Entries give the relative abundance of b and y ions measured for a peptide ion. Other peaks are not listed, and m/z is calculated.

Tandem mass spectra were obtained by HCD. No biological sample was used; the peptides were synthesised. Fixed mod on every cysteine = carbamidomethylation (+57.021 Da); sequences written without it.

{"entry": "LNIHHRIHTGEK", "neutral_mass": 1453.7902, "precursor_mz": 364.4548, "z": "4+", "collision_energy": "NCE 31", "Mz": [489.267, 557.797, 372.200, 147.113, 434.225, 447.909, 333.177, 228.134, 420.738, 977.528, 409.895, 571.283, 840.469, 436.902, 276.155, 614.339, 771.437, 286.145, 326.514, 511.294], "rel": [100, 83, 52, 38, 26, 25, 21, 16, 15, 10, 9, 9, 9, 8, 5, 5, 4, 3, 2, 2], "label": ["y8++", "y9++", "y9+++", "y1", "y4", "y11+++", "y3", "b2", "y7++", "y8", "y10+++", "y5", "y7", "b11+++", "y2", "y10++", "b6", "y5++", "y8+++", "b8++"]}

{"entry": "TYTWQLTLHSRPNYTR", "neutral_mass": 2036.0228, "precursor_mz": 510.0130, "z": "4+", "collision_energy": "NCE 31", "Mz": [743.400, 679.370, 622.828, 515.763, 572.305, 265.118, 447.233, 836.439, 557.962, 591.645, 344.177, 650.326, 175.119, 366.166, 453.249, 495.936, 381.872], "rel": [100, 70, 42, 25, 18, 14, 13, 9, 7, 6, 5, 5, 4, 3, 3, 3, 2], "label": ["y12++", "y11++", "y10++", "y8++", "y9++", "b2", "y7++", "y13++", "y13+++", "y14+++", "y8+++", "y5", "y1", "b3", "y11+++", "y12+++", "y9+++"]}

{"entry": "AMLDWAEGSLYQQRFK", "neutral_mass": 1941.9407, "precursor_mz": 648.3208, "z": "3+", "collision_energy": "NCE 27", "Mz": [870.939, 814.397, 756.883, 663.844, 203.085, 628.325, 563.804, 869.463, 1126.600, 431.196, 936.459, 316.169, 578.341, 706.399, 1255.643, 147.113, 617.275, 1326.680, 294.181, 982.547, 1069.579], "rel": [100, 75, 49, 34, 26, 13, 8, 5, 5, 4, 4, 3, 3, 3, 3, 2, 2, 2, 1, 1, 1], "label": ["y14++", "y13++", "y12++", "y11++", "b2", "y10++", "y9++", "y6", "y9", "b4", "y15++", "b3", "y4", "y5", "y10", "y1", "b5", "y11", "y2", "y7", "y8"]}